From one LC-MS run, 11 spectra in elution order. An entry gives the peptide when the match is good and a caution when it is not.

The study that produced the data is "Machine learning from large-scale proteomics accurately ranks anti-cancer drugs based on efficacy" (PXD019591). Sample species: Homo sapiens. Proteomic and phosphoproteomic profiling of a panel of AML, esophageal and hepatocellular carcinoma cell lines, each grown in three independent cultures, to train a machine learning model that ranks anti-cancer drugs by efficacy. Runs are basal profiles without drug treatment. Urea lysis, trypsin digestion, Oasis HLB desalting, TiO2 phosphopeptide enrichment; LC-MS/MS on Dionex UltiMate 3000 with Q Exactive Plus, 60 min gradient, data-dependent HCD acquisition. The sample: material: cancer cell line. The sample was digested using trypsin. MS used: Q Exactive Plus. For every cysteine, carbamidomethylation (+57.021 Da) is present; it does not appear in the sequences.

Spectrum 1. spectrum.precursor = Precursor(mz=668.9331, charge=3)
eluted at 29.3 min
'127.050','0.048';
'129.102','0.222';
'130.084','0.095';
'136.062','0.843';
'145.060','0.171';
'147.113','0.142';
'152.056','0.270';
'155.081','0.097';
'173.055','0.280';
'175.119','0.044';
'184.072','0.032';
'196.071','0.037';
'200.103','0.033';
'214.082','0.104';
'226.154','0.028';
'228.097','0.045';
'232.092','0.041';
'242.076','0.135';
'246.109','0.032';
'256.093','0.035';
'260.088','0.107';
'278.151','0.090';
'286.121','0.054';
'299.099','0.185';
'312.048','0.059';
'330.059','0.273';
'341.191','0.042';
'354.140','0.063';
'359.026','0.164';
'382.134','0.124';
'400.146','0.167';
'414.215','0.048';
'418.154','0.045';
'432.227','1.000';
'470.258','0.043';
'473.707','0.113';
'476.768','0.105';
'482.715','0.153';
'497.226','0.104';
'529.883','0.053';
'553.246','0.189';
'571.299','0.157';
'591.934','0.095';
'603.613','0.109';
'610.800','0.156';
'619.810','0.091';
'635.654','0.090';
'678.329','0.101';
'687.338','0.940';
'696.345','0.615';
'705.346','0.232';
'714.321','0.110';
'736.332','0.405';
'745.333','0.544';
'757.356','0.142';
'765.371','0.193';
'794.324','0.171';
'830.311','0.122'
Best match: DGSGTPSRHS(+79.97)LSGSS(+79.97)PGMK
Match confidence: low, 50%
Alternative assignments: DGSGTPS(+79.97)RHSLSGSS(+79.97)PGMK (very low, 10%); DGSGTPSRHS(+79.97)LSGS(+79.97)SPGMK (very low, 10%); DGSGTPSRHS(+79.97)LS(+79.97)GSSPGMK (very low, 10%); something else (very low, 20%)
Source protein: Serine/arginine repetitive matrix protein 2 (SRRM2, Q9UQ35); Location: 1449-1467; Precursor neutral mass: 2003.777 Da
Ions assigned (first sequence): 147.113: y1 | 278.151: y2 | 432.227: y4 | 830.311: y8 | 794.324: y14 2+ | 173.055: b2 | 260.088: b3 | 418.154: b5 | 129.102: y1-H2O | 130.084: y1-NH3 | 414.215: y4-H2O | 745.333: y14-H3PO4 2+ | 242.076: b3-H2O | 299.099: b4-H2O | 400.146: b5-H2O | 482.715: b10-H3PO4 2+ | 145.060: a2 | 232.092: a3 | 228.097: int(SGT-H2O) | 246.109: int(SGT) | 286.121: int(PGM) | 341.191: int(PSR)

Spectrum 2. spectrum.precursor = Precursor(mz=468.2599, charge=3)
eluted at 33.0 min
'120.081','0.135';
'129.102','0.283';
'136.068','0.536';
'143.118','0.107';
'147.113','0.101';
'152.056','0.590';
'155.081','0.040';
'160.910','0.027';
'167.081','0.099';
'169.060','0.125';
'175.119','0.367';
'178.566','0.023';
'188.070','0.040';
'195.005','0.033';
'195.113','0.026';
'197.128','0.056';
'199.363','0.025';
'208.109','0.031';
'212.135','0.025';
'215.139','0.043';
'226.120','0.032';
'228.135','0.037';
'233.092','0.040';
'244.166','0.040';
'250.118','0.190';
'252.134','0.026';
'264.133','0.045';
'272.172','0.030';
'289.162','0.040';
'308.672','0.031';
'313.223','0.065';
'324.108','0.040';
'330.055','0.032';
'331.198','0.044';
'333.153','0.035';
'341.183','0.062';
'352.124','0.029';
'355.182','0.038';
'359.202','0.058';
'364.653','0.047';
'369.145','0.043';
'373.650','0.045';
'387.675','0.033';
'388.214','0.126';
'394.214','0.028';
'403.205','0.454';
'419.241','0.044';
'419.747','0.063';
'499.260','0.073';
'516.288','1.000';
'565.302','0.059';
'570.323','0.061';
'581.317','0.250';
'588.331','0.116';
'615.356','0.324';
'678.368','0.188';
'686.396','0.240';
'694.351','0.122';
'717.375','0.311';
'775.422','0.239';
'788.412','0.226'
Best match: KAISSTEAVLNNR
Match confidence: very high, 99%
Precursor neutral mass: 1401.758 Da; Order not shown by the fragments: K1-I3, S4-T6
Ions assigned: 175.119: y1 | 289.162: y2 | 403.205: y3 | 516.288: y4 | 615.356: y5 | 686.396: y6 | 313.223: b3 | 588.331: b6 | 717.375: b7 | 788.412: b8 | 499.260: y4-NH3 | 570.323: b6-H2O | 228.135: int(LN)

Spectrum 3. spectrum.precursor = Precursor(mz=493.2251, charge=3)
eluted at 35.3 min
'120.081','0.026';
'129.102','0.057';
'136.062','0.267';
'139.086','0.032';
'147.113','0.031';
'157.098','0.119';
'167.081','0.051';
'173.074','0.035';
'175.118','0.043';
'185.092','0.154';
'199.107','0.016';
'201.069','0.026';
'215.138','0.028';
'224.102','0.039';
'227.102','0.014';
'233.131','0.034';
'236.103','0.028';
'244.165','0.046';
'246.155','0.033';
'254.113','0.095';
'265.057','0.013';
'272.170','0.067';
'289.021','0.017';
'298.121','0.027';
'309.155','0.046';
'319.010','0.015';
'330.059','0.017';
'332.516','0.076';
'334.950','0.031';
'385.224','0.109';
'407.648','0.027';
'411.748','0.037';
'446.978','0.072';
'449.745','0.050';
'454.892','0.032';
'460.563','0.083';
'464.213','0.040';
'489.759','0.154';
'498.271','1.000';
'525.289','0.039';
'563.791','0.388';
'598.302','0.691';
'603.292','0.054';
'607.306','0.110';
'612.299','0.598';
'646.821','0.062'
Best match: SPS(+79.97)MPENLNRPR
Match confidence: low, 55%
Alternative assignments: S(+79.97)PSMPENLNRPR (low, 45%)
Source protein: M-phase inducer phosphatase 3 (CDC25C, P30307); Location: 214-225; Precursor neutral mass: 1476.653 Da
Ions assigned (first sequence): 175.118: y1 | 272.170: y2 | 385.224: y6 2+ | 449.745: y7 2+ | 498.271: y8 2+ | 563.791: y9 2+ | 464.213: y11 3+ | 185.092: b2 | 525.289: y4-NH3 | 489.759: y8-NH3 2+ | 598.302: y10-H3PO4 2+ | 167.081: b2-H2O | 254.113: b3-H3PO4 | 603.292: b11-H3PO4 2+ | 157.098: a2 | 460.563: prec-H3PO4 3+ | 199.107: int(PE-CO) | 227.102: int(PE) | 265.057: int(PS(+79.97))

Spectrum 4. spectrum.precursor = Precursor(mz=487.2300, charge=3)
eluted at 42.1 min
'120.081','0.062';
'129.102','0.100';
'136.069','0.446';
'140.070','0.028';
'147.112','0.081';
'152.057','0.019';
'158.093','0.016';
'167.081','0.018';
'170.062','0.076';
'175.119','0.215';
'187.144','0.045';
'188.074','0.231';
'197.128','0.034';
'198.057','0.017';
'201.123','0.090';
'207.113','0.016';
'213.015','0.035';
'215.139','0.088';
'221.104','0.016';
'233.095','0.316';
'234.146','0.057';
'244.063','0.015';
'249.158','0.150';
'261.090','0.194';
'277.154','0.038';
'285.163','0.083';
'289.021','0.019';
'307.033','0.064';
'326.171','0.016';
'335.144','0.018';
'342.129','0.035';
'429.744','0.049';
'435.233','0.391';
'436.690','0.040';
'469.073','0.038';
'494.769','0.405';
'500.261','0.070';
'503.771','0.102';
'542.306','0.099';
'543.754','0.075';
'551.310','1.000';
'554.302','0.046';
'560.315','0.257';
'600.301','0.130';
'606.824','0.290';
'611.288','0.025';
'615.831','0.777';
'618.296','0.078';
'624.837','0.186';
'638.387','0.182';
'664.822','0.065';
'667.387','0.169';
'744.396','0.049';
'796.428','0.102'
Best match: MEITIRNS(+79.97)PYR
Match confidence: very high, 99%
Precursor neutral mass: 1458.668 Da; Order not shown by the fragments: T4-I5, N7-S8, P9-Y10
Ions assigned: 175.119: y1 | 435.233: y3 | 436.690: y6 2+ | 543.754: y8 2+ | 600.301: y9 2+ | 664.822: y10 2+ | 261.090: b2 | 744.396: b6 | 158.093: y1-NH3 | 618.296: y5-H3PO4 | 494.769: y8-H3PO4 2+ | 551.310: y9-H3PO4 2+ | 615.831: y10-H3PO4 2+ | 233.095: a2 | 187.144: int(IT-CO) | 197.128: int(IT-H2O) | 215.139: int(IT)

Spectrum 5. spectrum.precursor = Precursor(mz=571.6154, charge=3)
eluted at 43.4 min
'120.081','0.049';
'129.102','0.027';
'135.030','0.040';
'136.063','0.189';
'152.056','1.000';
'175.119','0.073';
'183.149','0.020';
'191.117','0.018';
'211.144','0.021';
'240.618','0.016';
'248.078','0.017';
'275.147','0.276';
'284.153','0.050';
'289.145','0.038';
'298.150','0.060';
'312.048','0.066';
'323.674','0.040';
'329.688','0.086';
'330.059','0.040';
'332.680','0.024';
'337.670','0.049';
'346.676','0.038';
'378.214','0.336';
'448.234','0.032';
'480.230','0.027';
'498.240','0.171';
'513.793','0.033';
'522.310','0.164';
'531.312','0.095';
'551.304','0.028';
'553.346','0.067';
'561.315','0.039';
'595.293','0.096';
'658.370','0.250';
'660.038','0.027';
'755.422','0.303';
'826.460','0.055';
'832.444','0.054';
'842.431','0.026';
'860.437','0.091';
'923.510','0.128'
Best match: RGQSS(+79.97)PPPAPPICLR
Match confidence: moderate, 80%
Alternative assignments: RGQS(+79.97)SPPPAPPICLR (very low, 15%)
Source protein: WD repeat-containing protein 62 (WDR62, O43379); Location: 29-43; Precursor neutral mass: 1711.824 Da
Ions assigned (first sequence): 175.119: y1 | 448.234: y3 | 561.315: y4 | 658.370: y5 | 329.688: y5 2+ | 755.422: y6 | 378.214: y6 2+ | 826.460: y7 | 923.510: y8 | 498.240: b5-H3PO4 | 595.293: b6-H3PO4 | 298.150: b6-H3PO4 2+ | 346.676: b7-H3PO4 2+ | 860.437: b9-H3PO4 | 183.149: int(PI-CO) | 211.144: int(PI)

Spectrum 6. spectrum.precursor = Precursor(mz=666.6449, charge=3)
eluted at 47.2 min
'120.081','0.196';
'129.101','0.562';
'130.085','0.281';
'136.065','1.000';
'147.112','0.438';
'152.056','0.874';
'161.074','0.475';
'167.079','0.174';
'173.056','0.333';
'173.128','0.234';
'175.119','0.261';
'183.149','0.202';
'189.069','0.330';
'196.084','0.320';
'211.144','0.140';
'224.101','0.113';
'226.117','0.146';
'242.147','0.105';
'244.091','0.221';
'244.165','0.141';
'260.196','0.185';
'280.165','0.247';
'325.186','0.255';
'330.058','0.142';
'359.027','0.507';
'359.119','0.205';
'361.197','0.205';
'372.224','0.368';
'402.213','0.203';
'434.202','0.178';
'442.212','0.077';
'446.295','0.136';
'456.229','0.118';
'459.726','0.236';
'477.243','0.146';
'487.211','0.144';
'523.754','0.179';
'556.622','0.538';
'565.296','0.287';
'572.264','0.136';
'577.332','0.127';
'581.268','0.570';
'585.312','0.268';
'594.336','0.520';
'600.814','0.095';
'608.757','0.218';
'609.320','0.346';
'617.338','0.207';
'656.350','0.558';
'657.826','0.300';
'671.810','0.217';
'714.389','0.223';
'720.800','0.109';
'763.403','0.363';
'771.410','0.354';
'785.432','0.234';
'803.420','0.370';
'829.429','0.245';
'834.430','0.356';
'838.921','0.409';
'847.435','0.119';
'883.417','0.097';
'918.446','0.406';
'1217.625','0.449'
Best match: GMTS(+79.97)PINPYKDHMSVLK
Match confidence: high, 90%
Alternative assignments: GMT(+79.97)SPINPYKDHMSVLK (very low, 5%)
Source protein: Zinc finger E-box-binding homeobox 2 (ZEB2, O60315); Location: 644-660; Precursor neutral mass: 1996.913 Da; Order not shown by the fragments: G1-M2, T3-S4, P5-N7, P8-K10, S14-V15
Ions assigned (first sequence): 147.112: y1 | 260.196: y2 | 446.295: y4 | 577.332: y5 | 714.389: y6 | 829.429: y7 | 1217.625: y10 | 609.320: y10 2+ | 771.410: y13 2+ | 189.069: b2 | 129.101: y1-H2O | 130.085: y1-NH3 | 280.165: y5-H2O 2+ | 600.814: y10-NH3 2+ | 657.826: y11-NH3 2+ | 161.074: a2 | 325.186: int(PIN)

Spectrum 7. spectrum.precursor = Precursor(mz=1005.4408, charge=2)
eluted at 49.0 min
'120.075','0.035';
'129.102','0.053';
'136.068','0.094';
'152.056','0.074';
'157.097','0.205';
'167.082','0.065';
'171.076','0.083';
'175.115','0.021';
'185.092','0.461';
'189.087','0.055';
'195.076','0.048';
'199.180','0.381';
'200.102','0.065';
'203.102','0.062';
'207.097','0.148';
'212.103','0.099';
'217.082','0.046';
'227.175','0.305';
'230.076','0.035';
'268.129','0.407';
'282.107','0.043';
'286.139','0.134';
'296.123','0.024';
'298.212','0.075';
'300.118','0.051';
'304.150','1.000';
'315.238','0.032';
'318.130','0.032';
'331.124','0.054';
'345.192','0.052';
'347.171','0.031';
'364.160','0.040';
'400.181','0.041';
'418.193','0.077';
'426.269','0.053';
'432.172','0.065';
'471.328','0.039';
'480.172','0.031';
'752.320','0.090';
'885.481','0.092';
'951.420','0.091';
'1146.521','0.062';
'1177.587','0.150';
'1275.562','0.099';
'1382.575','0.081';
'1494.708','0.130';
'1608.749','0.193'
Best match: IIAQFS(+79.97)KDYETTDNPST
Match confidence: very high, 99%
Source protein: NHS-like protein 2 (NHSL2, Q5HYW2); Location: 1209-1225; Precursor neutral mass: 2008.867 Da; Order not shown by the fragments: F5-Y9, T11-D13, S16-T17
Ions assigned: 207.097: y2 | 304.150: y3 | 418.193: y4 | 227.175: b2 | 298.212: b3 | 426.269: b4 | 1146.521: b9 | 1275.562: b10 | 189.087: y2-H2O | 286.139: y3-H2O | 400.181: y4-H2O | 885.481: b8-H3PO4 | 1177.587: b10-H3PO4 | 1494.708: b13-H3PO4 | 1608.749: b14-H3PO4 | 199.180: a2 | 157.097: int(PS-CO) | 167.082: int(PS-H2O) | 185.092: int(PS) | 200.102: int(AQ) | 203.102: int(TT) | 212.103: int(NP) | 217.082: int(TD) | 230.076: int(DN) | 300.118: int(TTD-H2O) | 318.130: int(TTD) | 331.124: int(TDN) | 347.171: int(AQF) | 432.172: int(TTDN)

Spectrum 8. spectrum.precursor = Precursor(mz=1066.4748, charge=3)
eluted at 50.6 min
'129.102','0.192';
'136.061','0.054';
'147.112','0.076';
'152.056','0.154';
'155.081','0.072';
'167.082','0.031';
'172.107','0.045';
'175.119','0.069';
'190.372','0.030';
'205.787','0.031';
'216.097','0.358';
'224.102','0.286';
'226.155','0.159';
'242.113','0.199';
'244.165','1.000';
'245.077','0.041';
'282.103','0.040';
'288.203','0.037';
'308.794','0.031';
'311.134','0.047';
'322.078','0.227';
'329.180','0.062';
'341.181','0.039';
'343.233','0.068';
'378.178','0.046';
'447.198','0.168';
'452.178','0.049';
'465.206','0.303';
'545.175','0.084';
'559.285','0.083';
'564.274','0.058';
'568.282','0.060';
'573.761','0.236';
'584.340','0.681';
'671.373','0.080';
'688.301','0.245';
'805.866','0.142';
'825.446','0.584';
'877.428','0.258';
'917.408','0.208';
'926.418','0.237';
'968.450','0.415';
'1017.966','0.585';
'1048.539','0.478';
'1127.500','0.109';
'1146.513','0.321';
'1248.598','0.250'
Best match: TNLTSQSSTTNLPGSPGS(+79.97)PGSPGS(+79.97)PGSPGSVPK
Match confidence: moderate, 70%
Alternative assignments: TNLTSQSSTTNLPGS(+79.97)PGSPGSPGS(+79.97)PGSPGSVPK (very low, 10%); TNLTSQSSTTNLPGSPGSPGS(+79.97)PGS(+79.97)PGSPGSVPK (very low, 10%)
Source protein: Serine/threonine-protein phosphatase 4 regulatory subunit 3A (PPP4R3A, Q6IN85); Location: 754-786; Precursor neutral mass: 3196.403 Da
Ions assigned (first sequence): 147.112: y1 | 244.165: y2 | 343.233: y3 | 584.340: y6 | 671.373: y7 | 825.446: y9 | 1146.513: y12 | 573.761: y12 2+ | 216.097: b2 | 329.180: b3 | 1248.598: b12 | 129.102: y1-H2O | 226.155: y2-H2O | 1048.539: y12-H3PO4 | 805.866: y18-H3PO4 2+ | 926.418: y21-H3PO4 2+ | 155.081: int(PG) | 224.102: int(PGS-H2O) | 242.113: int(PGS) | 322.078: int(PGS(+79.97)) | 341.181: int(PGSV)

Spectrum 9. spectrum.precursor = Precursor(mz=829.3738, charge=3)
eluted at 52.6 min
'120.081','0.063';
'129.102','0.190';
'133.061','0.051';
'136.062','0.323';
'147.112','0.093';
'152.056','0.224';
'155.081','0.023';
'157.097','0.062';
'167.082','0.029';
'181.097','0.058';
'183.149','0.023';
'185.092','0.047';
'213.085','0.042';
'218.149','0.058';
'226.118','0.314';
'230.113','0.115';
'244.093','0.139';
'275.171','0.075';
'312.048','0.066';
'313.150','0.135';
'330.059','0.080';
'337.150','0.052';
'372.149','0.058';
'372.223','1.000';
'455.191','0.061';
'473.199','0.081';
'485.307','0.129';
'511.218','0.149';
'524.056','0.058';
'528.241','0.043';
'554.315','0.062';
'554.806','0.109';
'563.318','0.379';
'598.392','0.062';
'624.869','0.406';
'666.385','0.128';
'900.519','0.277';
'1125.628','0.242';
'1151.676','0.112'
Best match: DQQTQTS(+79.97)FSEEPQSSQLLPGAK
Match confidence: low, 40%
Alternative assignments: DQQTQTSFS(+79.97)EEPQSSQLLPGAK (very low, 35%); DQQTQT(+79.97)SFSEEPQSSQLLPGAK (very low, 20%)
Source protein: Junctional cadherin 5-associated protein (JCAD, Q9P266); Location: 688-709; Precursor neutral mass: 2485.100 Da
Ions assigned (first sequence): 147.112: y1 | 218.149: y2 | 275.171: y3 | 372.223: y4 | 485.307: y5 | 598.392: y6 | 900.519: y9 | 1125.628: y11 | 563.318: y11 2+ | 244.093: b2 | 372.149: b3 | 473.199: b4 | 129.102: y1-H2O | 554.315: y11-H2O 2+ | 554.806: y11-NH3 2+ | 455.191: b4-H2O | 155.081: int(PG) | 226.118: int(PQ) | 230.113: int(QT) | 313.150: int(PQS) | 528.241: int(PQSSQ) | 120.081: immonium F

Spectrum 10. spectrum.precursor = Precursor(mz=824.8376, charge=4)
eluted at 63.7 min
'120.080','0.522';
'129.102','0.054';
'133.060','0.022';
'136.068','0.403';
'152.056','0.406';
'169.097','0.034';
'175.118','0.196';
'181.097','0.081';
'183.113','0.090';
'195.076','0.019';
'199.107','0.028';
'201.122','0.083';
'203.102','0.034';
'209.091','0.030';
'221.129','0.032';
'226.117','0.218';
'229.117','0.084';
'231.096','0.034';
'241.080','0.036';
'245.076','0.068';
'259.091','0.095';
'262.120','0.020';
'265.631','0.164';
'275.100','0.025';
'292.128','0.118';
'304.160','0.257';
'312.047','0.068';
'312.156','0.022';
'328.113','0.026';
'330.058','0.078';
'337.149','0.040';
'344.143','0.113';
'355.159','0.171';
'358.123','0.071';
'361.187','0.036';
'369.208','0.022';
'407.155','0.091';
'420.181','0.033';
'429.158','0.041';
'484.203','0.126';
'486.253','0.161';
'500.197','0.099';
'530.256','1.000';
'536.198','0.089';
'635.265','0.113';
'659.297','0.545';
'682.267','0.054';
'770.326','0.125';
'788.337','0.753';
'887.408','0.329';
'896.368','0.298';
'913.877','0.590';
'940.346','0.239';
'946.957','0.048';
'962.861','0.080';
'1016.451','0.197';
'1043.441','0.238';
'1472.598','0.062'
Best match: YQDEVFGGFVTEPQEES(+79.97)EEEVEEPEER
Match confidence: very high, 99%
Source protein: Ras GTPase-activating protein-binding protein 1 (G3BP1, Q13283); Location: 133-159; Precursor neutral mass: 3295.321 Da; Order not shown by the fragments: Y1-Q2, F6-G8, V10-E12, P13-E19, P24-E25
Ions assigned: 175.118: y1 | 304.160: y2 | 530.256: y4 | 265.631: y4 2+ | 659.297: y5 | 788.337: y6 | 887.408: y7 | 1016.451: y8 | 962.861: y15 2+ | 292.128: b2 | 407.155: b3 | 536.198: b4 | 635.265: b5 | 896.368: b8 | 1043.441: b9 | 770.326: y6-H2O | 1472.598: y12-H3PO4 | 913.877: y15-H3PO4 2+ | 275.100: b2-NH3 | 183.113: int(VT-H2O) | 201.122: int(VT) | 203.102: int(TE-CO) | 226.117: int(PQ) | 229.117: int(EV) | 231.096: int(TE) | 241.080: int(EE-H2O) | 245.076: int(DE) | 259.091: int(EE) | 262.120: int(FGG) | 337.149: int(EPQ-H2O) | 344.143: int(DEV) | 355.159: int(EPQ) | 361.187: int(VFGG) | 484.203: int(EPQE) | 120.080: immonium F

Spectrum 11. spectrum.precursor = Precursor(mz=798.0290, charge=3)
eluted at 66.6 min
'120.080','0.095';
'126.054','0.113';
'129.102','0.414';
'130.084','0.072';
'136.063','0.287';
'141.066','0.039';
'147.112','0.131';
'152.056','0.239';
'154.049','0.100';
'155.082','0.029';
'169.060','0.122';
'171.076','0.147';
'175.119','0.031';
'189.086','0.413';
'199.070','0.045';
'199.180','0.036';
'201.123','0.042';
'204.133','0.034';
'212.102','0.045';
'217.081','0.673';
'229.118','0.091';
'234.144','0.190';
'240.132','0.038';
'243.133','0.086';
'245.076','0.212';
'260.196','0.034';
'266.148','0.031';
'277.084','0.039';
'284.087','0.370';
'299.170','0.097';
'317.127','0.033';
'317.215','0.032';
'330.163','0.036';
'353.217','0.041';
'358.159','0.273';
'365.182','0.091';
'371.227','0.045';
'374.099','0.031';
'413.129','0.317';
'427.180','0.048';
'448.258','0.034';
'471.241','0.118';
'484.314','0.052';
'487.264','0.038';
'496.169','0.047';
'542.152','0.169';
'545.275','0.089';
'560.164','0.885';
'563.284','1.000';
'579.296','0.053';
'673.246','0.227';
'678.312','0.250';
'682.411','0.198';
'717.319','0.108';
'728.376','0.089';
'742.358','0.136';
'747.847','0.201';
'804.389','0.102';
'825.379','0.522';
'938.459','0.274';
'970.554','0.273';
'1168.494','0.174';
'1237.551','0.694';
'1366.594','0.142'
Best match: SEIDELIKEPS(+79.97)VDDYMGMIK
Match confidence: very high, 99%
Source protein: Interferon regulatory factor 8 (IRF8, Q02556); Location: 141-160; Precursor neutral mass: 2391.065 Da; Order not shown by the fragments: S1-E2, D4-D14, G17-M18
Ions assigned: 147.112: y1 | 260.196: y2 | 448.258: y4 | 579.296: y5 | 742.358: y6 | 217.081: b2 | 330.163: b3 | 129.102: y1-H2O | 130.084: y1-NH3 | 1237.551: y11-H3PO4 | 1366.594: y12-H3PO4 | 747.847: y13-H3PO4 2+ | 804.389: y14-H3PO4 2+ | 199.070: b2-H2O | 427.180: b4-H2O | 189.086: a2 | 353.217: int(IKE-H2O) | 358.159: int(EID) | 371.227: int(IKE) | 471.241: int(IDEL) | 484.314: int(ELIK)